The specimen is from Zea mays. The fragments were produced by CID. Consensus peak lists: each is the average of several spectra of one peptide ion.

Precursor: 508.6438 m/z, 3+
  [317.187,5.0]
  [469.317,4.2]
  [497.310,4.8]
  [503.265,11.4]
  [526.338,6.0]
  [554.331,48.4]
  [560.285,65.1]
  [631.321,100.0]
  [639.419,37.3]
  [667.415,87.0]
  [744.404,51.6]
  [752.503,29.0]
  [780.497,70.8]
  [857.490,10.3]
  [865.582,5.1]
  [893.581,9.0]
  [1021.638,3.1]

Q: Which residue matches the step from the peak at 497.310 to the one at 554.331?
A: A difference of 57.021 is observed; it matches glycine (G), residue mass 57.021.

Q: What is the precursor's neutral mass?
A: 1522.910 Da, i.e. (m/z − 1.00728) × 3.

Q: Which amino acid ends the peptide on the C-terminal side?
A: Arginine (R).

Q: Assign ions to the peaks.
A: y3+ +AAR at 317.187 | y4+ +W at 503.265 | y5+ +G at 560.285 | y6+ +A at 631.321 | y7+ +L at 744.404 | y8+ +L at 857.490 | b5+ at 497.310 | b6+ +G at 554.331 | b7+ +L at 667.415 | b8+ +L at 780.497 | b9+ +L at 893.581 | b11+ +AG at 1021.638 | a5+ at 469.317 | a6+ at 526.338 | a7+ at 639.419 | a8+ at 752.503 | a9+ at 865.582

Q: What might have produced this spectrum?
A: RGGILGLLLAGWAAR, 99%

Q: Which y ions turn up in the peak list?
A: y3, y4, y5, y6, y7 and y8.